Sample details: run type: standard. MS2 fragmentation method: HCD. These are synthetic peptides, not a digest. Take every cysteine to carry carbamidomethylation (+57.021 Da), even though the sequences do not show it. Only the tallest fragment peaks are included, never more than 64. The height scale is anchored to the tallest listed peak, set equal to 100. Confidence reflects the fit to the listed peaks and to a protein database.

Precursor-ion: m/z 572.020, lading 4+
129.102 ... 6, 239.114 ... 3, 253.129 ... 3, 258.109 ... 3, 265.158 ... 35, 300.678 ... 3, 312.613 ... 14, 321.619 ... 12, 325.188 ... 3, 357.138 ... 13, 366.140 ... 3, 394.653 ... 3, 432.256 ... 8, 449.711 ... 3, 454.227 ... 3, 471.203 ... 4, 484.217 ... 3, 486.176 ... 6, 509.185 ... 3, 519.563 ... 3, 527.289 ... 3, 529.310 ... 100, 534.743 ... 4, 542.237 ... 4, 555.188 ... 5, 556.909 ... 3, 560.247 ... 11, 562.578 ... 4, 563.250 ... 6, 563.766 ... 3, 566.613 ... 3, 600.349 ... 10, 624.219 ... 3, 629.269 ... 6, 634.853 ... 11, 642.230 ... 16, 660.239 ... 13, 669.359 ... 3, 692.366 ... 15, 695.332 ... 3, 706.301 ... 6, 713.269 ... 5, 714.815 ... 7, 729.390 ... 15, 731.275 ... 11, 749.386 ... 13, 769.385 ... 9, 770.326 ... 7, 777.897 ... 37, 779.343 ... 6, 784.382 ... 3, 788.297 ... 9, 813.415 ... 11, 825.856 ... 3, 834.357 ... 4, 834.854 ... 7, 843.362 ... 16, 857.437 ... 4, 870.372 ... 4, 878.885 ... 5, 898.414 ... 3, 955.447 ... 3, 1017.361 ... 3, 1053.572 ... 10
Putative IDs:
* HTSCSSAGNDSKPVQEAPSVAR: very high
Bond coverage: 13 of 21
Residues the ladder does not order: H1-T2, S3-C4, S11-K12, P13-V14, S19-R22
Marked peaks: 432.256: y4; 529.310: y5 +P; 265.158: y5^2+; 600.349: y6 +A; 300.678: y6^2+; 729.390: y7 +E; 1053.572: y10 +PVQ; 527.289: y10^2+; 634.853: y12^2+ +SK; 692.366: y13^2+ +D; 749.386: y14^2+ +N; 777.897: y15^2+ +G; 813.415: y16^2+ +A; 239.114: b2 +HT; 486.176: b4 +SC; 660.239: b6 +SS; 731.275: b7 +A; 366.140: b7^2+; 788.297: b8 +G; 394.653: b8^2+; 1017.361: b10 +ND; 509.185: b10^2+; 714.815: b14^2+; 519.563: b15^3+ +Q; 843.362: b16^2+ +E; 562.578: b16^3+; 878.885: b17^2+ +A; 769.385: y15-NH3^2+; 642.230: b6-H2O; 321.619: b6-H2O^2+; 713.269: b7-H2O; 357.138: b7-H2O^2+; 706.301: b14-NH3^2+; 770.326: b15-NH3^2+; 834.357: b16-H2O^2+; 834.854: b16-NH3^2+; 870.372: b17-NH3^2+; 258.109: int. QE; 325.188: int. PVQ; 454.227: int. PVQE